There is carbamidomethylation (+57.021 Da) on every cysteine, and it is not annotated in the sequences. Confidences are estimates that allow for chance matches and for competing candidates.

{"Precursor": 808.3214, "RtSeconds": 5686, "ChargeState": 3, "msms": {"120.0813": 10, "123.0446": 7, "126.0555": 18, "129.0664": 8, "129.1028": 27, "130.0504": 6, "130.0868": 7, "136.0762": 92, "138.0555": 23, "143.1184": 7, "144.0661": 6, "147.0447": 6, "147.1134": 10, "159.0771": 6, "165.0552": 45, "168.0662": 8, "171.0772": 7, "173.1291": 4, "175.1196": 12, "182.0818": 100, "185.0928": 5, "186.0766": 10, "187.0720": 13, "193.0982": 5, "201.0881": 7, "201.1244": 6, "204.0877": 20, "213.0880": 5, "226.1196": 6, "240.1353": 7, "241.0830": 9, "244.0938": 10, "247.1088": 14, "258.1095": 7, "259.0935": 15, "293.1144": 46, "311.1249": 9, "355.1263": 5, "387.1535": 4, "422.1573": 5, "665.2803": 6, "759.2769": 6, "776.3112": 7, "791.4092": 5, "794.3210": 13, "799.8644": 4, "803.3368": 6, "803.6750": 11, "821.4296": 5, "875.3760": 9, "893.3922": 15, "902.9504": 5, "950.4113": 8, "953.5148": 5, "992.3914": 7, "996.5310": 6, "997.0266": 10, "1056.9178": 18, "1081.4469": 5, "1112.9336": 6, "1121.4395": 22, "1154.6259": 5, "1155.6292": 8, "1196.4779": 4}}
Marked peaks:
129.0664,internal-GA
136.0762,Y immonium
159.0771,internal-SA
182.0818,y1
187.0720,internal-EG
201.0881,internal-AE
240.1353,b2-H2O
241.0830,internal-EE-H2O
244.0938,internal-GEG
258.1095,internal-AEG
259.0935,internal-EE
293.1144,y2-H2O
311.1249,y2
387.1535,internal-AEGE
422.1573,y3-H2O
665.2803,b5
776.3112,b6-H2O
794.3210,b6
875.3760,b7-H2O
893.3922,b7
950.4113,b8
992.3914,b19 2+
1056.9178,b20 2+
1081.4469,b9
1112.9336,b21-NH3 2+
1121.4395,b21 2+
1196.4779,b10
Likeliest peptide: EKDYEEVGMDSAEGEGEGAEEY
Probability: 0.90
Modifications: none
Elemental formula: C99H143N23O46S
Precursor mass error: +6.0 ppm
Explained intensity: 57%
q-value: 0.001
Protein match: Tubulin alpha chain (P52273)
Taxon: Bombyx mori
Precursor neutral mass: 2421.942 Da
Termini: one end was not made by the enzyme
Order not fixed by the main ion series: E1-E5, S11-A19

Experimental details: This one is from Bombyx mori. Conditions of this sample: extract: HILIC glycopeptide enrichment, trypsin in-solution digest. Cleaved with trypsin. Tandem mass spectra were obtained on Q Exactive HF by means of HCD fragmentation.